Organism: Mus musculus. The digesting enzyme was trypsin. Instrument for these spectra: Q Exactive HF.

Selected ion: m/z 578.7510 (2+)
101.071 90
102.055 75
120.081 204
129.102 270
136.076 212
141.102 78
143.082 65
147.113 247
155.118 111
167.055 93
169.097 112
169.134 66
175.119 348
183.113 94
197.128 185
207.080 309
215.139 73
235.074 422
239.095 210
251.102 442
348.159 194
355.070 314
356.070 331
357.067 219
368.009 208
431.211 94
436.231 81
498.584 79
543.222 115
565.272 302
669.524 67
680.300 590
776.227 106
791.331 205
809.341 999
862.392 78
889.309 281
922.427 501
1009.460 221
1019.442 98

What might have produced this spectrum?
M[Oxidation]SIEDENFR (99%)

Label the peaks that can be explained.
y6: 809.341
y5: 680.300
y7: 922.427
b2: 235.074
y1: 175.119
a2: 207.080
y4: 565.272
y8: 1009.460
y6-H2O: 791.331
immonium F: 120.081
b3: 348.159
y3: 436.231
immonium E: 102.055

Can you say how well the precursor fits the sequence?
From the calculated m/z, 578.7506, an error of +0.7 ppm follows.

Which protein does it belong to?
Zinc finger CCCH domain-containing protein 14 (Zc3h14, Q8BJ05), residues 284 to 292.

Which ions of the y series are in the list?
y1, y3, y4, y5, y6, y7 and y8.